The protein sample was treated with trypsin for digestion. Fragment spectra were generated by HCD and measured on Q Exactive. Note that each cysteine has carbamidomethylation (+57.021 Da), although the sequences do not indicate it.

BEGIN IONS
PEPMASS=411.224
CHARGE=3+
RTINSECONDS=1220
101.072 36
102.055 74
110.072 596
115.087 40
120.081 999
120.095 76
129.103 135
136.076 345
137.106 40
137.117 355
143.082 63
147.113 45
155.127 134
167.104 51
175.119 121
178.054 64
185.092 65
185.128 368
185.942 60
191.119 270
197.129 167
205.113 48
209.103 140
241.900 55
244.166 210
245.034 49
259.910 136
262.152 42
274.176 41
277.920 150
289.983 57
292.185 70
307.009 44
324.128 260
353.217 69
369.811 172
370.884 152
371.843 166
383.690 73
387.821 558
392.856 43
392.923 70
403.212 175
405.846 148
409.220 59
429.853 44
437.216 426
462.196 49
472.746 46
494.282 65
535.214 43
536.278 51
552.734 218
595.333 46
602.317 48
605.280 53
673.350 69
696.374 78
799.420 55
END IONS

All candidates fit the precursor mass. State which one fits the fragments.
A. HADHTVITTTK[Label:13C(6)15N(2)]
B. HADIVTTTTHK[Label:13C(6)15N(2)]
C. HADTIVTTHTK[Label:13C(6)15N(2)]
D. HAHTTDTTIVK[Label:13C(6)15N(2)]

Answer: B
Matches (b and y ions) = 3 for A, 9 for B, 5 for C and 2 for D.

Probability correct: 99%
Annotation: y1 155.127, y2 292.185, y4 494.282, y5 595.333, y6 696.374, b2 209.103, b3 324.128, b4 437.216, b5 536.278, y1-H2O 137.117, y2-H2O 274.176, a4 409.220, H immonium 110.072